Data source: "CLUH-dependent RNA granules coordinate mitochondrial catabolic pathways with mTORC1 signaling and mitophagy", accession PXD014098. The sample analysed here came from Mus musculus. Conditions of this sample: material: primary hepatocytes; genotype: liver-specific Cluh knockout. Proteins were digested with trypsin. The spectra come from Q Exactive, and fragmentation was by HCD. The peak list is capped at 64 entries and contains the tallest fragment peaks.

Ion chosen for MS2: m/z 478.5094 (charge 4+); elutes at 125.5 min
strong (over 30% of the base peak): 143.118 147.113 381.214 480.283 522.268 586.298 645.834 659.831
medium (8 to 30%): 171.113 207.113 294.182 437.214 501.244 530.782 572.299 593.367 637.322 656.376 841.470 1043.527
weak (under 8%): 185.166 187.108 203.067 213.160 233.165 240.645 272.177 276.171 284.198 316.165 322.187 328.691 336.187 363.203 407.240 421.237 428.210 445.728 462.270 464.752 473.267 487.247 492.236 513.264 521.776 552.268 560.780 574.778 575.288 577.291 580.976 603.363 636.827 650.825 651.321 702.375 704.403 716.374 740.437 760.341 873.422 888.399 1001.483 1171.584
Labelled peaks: a2+ (143.118), y1+ (147.113), b2+ (171.113), int(LV-CO) (185.166), int(VS) (187.108), int(SD) (203.067), int(LV) (213.160), y4++ (240.645), y2-H2O+ (276.171), b3+ (284.198), y2+ (294.182), y3-H2O+ (363.203), y3+ (381.214), b7++ (421.237), y4-H2O+ (462.270), b8++ (464.752), y4+ (480.283), b9-H2O++ (513.264), b9++ (522.268), b10-H2O++ (577.291), y14+++ (580.976), b10++ (586.298), y5+ (593.367), b5+ (603.363), y11-H2O++ (645.834), b11-H2O++ (650.825), b11-NH3++ (651.321), b11++ (659.831), b6+ (704.403), b12++ (716.374), y6+ (740.437), b7+ (841.470), b9+ (1043.527), b10+ (1171.584)
Match: GILYRTHSDQFLVSFK
How sure: confident, 99%
Competing matches: none close
Theoretical neutral mass: 1910.0050 Da
Precursor mass error: +1.8 ppm
Share of listed intensity explained: 73%
Bond coverage: 13 of 15
Source protein: ATP synthase F(1) complex subunit gamma, mitochondrial (Atp5f1c, Q91VR2)
Residues: 139-154
Organism: Mus musculus
Neutral mass: 1910.008 Da
Order not fixed by the main ion series: G1-I2, Y4-R5